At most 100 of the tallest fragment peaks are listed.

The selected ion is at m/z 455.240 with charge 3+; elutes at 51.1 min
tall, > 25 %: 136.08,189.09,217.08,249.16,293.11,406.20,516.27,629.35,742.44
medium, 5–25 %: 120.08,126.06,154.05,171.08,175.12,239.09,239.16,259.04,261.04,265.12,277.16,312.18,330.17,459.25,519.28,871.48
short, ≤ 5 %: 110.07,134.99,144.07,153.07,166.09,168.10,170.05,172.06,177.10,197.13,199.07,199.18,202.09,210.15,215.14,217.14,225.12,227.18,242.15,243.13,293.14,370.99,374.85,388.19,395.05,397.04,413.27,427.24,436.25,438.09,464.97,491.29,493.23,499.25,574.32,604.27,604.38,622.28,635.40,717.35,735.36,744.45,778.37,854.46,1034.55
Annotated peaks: y1 +R = 175.12 | y2 +H = 312.18 | y3 +F = 459.25 | y4 +G = 516.27 | y5 +I = 629.35 | y6 +L = 742.44 | y7 +E = 871.48 | y7 2+ = 436.25 | y8 +Y = 1034.55 | y9 2+ +L = 574.32 | b2 +SE = 217.08 | b3 +L = 330.17 | b4 +Y = 493.23 | b5 +E = 622.28 | b6 +L = 735.36 | y4-NH3 = 499.25 | y7-NH3 = 854.46 | y7-H2O 2+ = 427.24 | b2-H2O = 199.07 | b5-H2O = 604.27 | b6-H2O = 717.35 | a2 = 189.09 | internal-LI-CO = 199.18 | internal-EL-CO = 215.14 | internal-EL-H2O = 225.12 | internal-LI = 227.18 | internal-EL = 243.13 | internal-LY-CO = 249.16 | internal-YE-CO = 265.12 | internal-LY = 277.16 | internal-YE = 293.11 | internal-ELY-H2O = 388.19 | internal-ELY = 406.20 | internal-LYEL = 519.28 | immonium H = 110.07 | immonium F = 120.08 | immonium Y = 136.08
Best hit: SELYELIGFHR (high, 99%)
PTMs: none
Formula: C63H94N16O18
Theoretical neutral mass: 1362.6932 Da
Explained intensity: 78%
Bond coverage: 9 of 10
Protein match: Trafficking protein particle complex subunit 9 (TRAPPC9, Q96Q05)
Observed mass: 1362.698 Da
Order taken from the database: S1-E2

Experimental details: Sample species: Homo sapiens. How were the ions fragmented? By HCD.